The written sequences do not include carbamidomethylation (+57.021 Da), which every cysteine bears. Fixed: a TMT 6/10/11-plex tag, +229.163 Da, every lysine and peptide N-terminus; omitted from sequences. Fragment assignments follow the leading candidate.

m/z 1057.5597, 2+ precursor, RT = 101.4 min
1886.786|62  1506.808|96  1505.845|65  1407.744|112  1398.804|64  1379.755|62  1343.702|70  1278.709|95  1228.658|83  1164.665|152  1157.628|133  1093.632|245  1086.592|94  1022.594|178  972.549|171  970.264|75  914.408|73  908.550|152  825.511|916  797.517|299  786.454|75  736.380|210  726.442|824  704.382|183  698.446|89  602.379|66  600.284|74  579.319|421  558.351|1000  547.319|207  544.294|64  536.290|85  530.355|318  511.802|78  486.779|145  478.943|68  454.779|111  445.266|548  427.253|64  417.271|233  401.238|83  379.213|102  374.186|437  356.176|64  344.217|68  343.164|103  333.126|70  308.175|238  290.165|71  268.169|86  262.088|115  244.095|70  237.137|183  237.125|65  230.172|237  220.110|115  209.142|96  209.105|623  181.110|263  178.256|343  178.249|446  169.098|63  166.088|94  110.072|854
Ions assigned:
166.088,y1 +F
237.125,y2 +A
374.186,y3 +H
544.294,y5 +AV
344.217,b2 +GG
445.266,b3 +T
558.351,b4 +L
726.442,b6 +PA
825.511,b7 +V
972.549,b8 +M(+15.99)
1086.592,b9 +N
1157.628,b10 +A
1228.658,b11 +A
356.176,y3-H2O
427.253,b3-H2O
908.550,b8-CH4SO
1022.594,b9-CH4SO
1093.632,b10-CH4SO
1164.665,b11-CH4SO
1278.709,b12-CH4SO
417.271,a3
530.355,a4
698.446,a6
797.517,a7
169.098,PA internal
181.110,HA-CO internal
209.105,HA internal
209.142,VH-CO internal
237.137,VH internal
244.095,NE internal
262.088,M(+15.99)N internal
268.169,PAV internal
308.175,AVH internal
333.126,M(+15.99)NA internal
343.164,NEV internal
379.213,AVHA internal
600.284,PAVM(+15.99)NA internal
110.072,imm. H
230.172,intact tag
Call: GGTLPAVM(+15.99)NAANEVAVHAF
How sure: 0.99
Next best: -
Theoretical neutral mass: 2113.0829 Da
Precursor error: +10.4 ppm
Intensity explained: 74%
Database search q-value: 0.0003
Source protein: 1-deoxy-D-xylulose 5-phosphate reductoisomerase (dxr, B8FR31)
Organism: Desulfitobacterium hafniense
Cleavage: one end was not made by the enzyme
Residues whose order the peaks leave open: G1-G2, P5-A6, N12-V14, A15-V16

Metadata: Taxonomy: Desulfitobacterium hafniense DCB-2. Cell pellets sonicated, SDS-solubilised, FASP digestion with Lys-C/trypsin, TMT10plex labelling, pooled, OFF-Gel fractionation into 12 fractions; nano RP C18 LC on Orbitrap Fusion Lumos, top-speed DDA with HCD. Recorded for this sample: strain: DCB-2; material: cells; extract: OFF-Gel peptide fraction; fraction: 05. Digest: trypsin. Spectra were acquired by HCD fragmentation; the instrument was Orbitrap Fusion Lumos.